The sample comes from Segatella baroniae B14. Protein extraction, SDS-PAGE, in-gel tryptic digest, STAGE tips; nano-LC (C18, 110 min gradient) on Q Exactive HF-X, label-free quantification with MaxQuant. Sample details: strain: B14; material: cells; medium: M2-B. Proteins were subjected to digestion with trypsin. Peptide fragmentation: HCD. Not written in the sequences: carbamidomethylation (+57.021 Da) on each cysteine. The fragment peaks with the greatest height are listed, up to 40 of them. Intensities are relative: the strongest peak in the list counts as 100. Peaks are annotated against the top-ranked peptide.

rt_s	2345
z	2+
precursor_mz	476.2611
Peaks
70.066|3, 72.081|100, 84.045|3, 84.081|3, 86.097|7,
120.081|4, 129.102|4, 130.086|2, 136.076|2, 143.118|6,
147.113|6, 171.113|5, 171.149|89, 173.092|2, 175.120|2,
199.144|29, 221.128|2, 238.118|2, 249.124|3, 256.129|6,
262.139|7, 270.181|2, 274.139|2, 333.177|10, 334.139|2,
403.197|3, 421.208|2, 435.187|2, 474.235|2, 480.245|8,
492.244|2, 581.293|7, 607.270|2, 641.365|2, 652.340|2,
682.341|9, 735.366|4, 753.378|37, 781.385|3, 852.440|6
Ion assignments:
147.113,y1 +K
262.139,y2 +D
333.177,y3 +A
480.245,y4 +F
581.293,y5 +T
682.341,y6 +T
753.378,y7 +A
852.440,y8 +V
199.144,b2 +VV
270.181,b3 +A
129.102,y1-H2O
130.086,y1-NH3
735.366,y7-H2O
171.149,a2
143.118,int. VA-CO
171.113,int. VA
173.092,int. AT
221.128,int. TF-CO
249.124,int. TF
256.129,int. ATT-H2O
274.139,int. ATT
334.139,int. FAD
421.208,int. ATTF
435.187,int. TFAD
72.081,imm. V
84.081,imm. K-NH3
120.081,imm. F
Possible peptides: {"VVATTFADK": "99%"}
Chemical formula: C43H70N10O14
Precursor error: +0.4 ppm
Intensity explained: 91%
Backbone bonds with an ion: 8 of 8